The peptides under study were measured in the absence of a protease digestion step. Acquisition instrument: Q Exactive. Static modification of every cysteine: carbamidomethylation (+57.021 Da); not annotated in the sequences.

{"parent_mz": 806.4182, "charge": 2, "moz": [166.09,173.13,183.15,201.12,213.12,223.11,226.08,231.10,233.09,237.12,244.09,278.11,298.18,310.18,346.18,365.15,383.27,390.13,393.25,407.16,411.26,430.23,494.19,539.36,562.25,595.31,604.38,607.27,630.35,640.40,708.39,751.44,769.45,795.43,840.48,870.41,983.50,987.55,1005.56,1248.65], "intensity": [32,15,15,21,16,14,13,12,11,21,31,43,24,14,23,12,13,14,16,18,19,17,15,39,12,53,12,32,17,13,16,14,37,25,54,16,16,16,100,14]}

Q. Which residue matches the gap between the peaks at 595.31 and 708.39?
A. The interval measures 113.08 and matches leucine or isoleucine (L/I), residue mass 113.08.

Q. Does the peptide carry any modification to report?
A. No modification to report.

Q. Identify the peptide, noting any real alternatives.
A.
- LSYNEPLSLKTEAF, probability 0.99

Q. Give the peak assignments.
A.
m/z 166.09: y1
m/z 173.13: a2
m/z 201.12: b2
m/z 226.08: int NE-H2O
m/z 231.10: int TE
m/z 237.12: y2
m/z 244.09: int NE
m/z 278.11: int YN
m/z 298.18: int PLS
m/z 346.18: b3-H2O
m/z 365.15: int SYN
m/z 407.16: int YNE
m/z 411.26: int PLSL
m/z 430.23: int KTEA
m/z 494.19: int SYNE
m/z 539.36: int PLSLK
m/z 595.31: y5
m/z 607.27: b5
m/z 640.40: int PLSLKT
m/z 708.39: y6
m/z 795.43: y7
m/z 987.55: y9-H2O
m/z 1005.56: y9
m/z 1248.65: y11

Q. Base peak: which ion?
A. What appears at m/z 1005.56 is y9, namely the last 9 residues (PLSLKTEAF), charge 1+.

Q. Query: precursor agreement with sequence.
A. Computed m/z 806.4169, giving +1.6 ppm error.